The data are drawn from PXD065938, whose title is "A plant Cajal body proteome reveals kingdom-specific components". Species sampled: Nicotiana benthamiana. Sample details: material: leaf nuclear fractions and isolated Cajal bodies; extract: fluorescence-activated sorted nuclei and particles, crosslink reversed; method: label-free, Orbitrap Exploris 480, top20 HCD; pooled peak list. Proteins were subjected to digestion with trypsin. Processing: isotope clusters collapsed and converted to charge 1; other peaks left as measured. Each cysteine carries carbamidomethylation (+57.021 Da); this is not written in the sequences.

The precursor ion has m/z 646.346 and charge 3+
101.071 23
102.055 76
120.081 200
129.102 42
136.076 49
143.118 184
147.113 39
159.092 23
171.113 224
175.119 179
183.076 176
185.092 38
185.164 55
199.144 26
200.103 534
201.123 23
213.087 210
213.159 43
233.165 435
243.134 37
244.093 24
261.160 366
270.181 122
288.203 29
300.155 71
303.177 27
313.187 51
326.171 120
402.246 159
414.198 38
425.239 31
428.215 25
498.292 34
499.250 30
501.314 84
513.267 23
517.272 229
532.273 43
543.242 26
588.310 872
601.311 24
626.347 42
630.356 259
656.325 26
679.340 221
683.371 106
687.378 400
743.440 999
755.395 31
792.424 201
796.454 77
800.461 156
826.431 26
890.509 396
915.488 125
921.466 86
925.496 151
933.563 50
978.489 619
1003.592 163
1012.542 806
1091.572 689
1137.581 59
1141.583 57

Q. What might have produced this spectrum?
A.
1. AVVLDQGLEPDLVADVQR [secure]

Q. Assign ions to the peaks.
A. 175.12 [y(1)], 303.18 [y(2)], 402.25 [y(3)], 517.27 [y(4)], 588.31 [y(5)], 687.38 [y(6)], 800.46 [y(7)], 915.49 [y(8)], 1012.54 [y(9)], 1141.58 [y(10)], 171.11 [b(2)], 270.18 [b(3)], 498.29 [b(5)], 626.35 [b(6)], 683.37 [b(7)], 796.45 [b(8)], 925.50 [b(9)], 1137.58 [b(11)], 143.12 [a(2)], 300.16 [int. GLE], 326.17 [int. PDL], 414.20 [int. LDQG], 425.24 [int. PDLV], 428.22 [int. QGLE], 101.07 [immonium Q], 102.06 [immonium E]

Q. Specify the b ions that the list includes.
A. b2, b3, b5, b6, b7, b8, b9 and b11.

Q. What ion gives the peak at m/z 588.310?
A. Ion: y(5). m/z: 588.310. Corresponds to the last 5 residues (ADVQR), charge 1+.

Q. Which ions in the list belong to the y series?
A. y1, y2, y3, y4, y5, y6, y7, y8, y9 and y10.

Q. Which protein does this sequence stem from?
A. Uncharacterized protein LOC104214688 isoform X1 (LOC104214688, A0A1U7VK44, Nicotiana sylvestris), residues 140 to 157; it is shared, with other genes numbering 4.